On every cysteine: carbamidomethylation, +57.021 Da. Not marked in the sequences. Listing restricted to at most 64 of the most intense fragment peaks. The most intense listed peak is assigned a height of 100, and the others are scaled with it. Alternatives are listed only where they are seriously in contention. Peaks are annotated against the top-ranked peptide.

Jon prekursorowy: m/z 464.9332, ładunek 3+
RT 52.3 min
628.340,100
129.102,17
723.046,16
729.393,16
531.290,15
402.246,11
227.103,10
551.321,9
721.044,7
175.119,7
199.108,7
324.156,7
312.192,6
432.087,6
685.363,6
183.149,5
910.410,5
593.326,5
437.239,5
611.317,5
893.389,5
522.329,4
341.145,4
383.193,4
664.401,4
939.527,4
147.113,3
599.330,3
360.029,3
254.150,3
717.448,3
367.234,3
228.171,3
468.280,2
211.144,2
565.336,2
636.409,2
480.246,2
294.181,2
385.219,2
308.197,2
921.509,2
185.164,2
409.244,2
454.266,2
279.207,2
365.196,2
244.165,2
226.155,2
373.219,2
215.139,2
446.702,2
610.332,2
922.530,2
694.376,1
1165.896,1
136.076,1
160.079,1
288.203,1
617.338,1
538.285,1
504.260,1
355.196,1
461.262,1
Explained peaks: 175.119: y1, 199.108: int. TP, 211.144: b2-NH3, 215.139: int. IT, 226.155: int. KP, 227.103: int. PE, 228.171: b2, 288.203: y2, 294.181: int. PIT-H2O, 308.197: b3-NH3, 312.192: int. PIT, 324.156: int. PEP, 341.145: int. PEN, 355.196: int. KPE, 365.196: y6++, 385.219: y3-NH3, 402.246: y3, 409.244: int. PITP, 437.239: b4-NH3, 454.266: b4, 461.262: y8-H2O++, 531.290: y4, 538.285: int. PEPIT, 551.321: b5, 610.332: y5-H2O, 611.317: y5-NH3, 628.340: y5, 636.409: a6, 664.401: b6, 729.393: y6, 921.509: y8-H2O, 939.527: y8
Call: VKPEPITPENIR
Estimated confidence: very strong
Mods: none
Chemical formula: C62H105N17O19
Calculated mass: 1391.7773 Da
Precursor error: +0.4 ppm
Bonds covered: 9 of 11
Protein match: Uncharacterized protein (g.22145, A0A1B6GCI3)

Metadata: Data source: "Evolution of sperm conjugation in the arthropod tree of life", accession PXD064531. The digestion used trypsin. The mass spectrometer used for acquisition was Orbitrap Fusion Lumos.